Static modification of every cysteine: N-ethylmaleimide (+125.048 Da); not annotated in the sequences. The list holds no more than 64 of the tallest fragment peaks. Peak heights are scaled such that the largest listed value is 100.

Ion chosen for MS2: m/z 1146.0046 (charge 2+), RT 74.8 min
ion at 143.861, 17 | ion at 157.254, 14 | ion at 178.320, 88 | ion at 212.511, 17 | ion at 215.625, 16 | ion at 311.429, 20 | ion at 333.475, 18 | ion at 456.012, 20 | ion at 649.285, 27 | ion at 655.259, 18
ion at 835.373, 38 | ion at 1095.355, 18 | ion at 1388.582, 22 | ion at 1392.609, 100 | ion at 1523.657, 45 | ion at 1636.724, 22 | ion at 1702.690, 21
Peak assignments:
649.29  y6
835.37  y7 +W
1392.61  y13
1523.66  y14 +M
1636.72  y15 +L
Plausible peptides:
* TTYMSALMGNTGEVWANDSSR, probability 0.90
Mass error: -2.1 ppm | Backbone bonds with an ion: 5 of 20 | Precursor neutral mass: 2289.995 Da | Residues the ladder does not order: T1-A6, G9-V14, A16-R21

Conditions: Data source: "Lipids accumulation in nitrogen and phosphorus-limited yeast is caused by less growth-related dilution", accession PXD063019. The study's record names Yarrowia lipolytica and Rhodotorula toruloides. Sample details: strain: IFO0880; material: cells; method: label-free data-dependent acquisition, Orbitrap Fusion Lumos. Protein digestion was performed with trypsin. Fragmentation used: HCD.